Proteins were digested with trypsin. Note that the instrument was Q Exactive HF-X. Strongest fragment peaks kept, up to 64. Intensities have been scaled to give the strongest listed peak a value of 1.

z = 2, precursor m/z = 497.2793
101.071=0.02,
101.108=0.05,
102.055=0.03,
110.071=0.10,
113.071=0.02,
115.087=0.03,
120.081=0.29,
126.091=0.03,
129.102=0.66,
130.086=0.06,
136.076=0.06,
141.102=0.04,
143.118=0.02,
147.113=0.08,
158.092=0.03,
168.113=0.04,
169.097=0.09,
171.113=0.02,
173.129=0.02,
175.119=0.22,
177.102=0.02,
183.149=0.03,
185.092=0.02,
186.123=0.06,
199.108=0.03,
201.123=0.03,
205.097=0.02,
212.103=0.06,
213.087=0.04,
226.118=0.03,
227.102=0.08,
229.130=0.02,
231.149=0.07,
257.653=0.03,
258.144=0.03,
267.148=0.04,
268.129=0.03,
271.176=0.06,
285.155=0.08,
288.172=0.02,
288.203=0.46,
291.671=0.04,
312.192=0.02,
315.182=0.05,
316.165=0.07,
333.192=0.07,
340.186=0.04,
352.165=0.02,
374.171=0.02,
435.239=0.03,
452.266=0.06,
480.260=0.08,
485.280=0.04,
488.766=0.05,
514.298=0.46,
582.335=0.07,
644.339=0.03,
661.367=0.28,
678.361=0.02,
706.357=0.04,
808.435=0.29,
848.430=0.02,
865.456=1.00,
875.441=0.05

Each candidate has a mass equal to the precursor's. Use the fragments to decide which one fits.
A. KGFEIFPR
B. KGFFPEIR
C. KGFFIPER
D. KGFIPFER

Select B (KGFFPEIR).

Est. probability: 99%
Explained peaks: 865.456 (y(7)+); 514.298 (y(4)+); 288.203 (y(2)+); 120.081 (Imm-F); 808.435 (y(6)+); 661.367 (y(5)+); 175.119 (y(1)+); 169.097 (b(2)-NH3+); 480.260 (b(4)+); 227.102 (internal PE); 333.192 (b(3)+); 316.165 (b(3)-NH3+); 186.123 (b(2)+); 452.266 (a(4)+); 271.176 (y(2)-NH3+); 315.182 (b(3)-H2O+); 101.108 (a(1)+); 488.766 (precursor-NH3++); 168.113 (b(2)-H2O+); 340.186 (internal PEI); 706.357 (b(6)+); 158.092 (y(1)-NH3+); 644.339 (y(5)-NH3+); 102.055 (Imm-E); 257.653 (y(4)++); 199.108 (internal PE-CO); 205.097 (internal GF); 177.102 (internal GF-CO); 848.430 (y(7)-NH3+); 374.171 (internal FPE); 352.165 (internal GFF); 678.361 (a(6)+)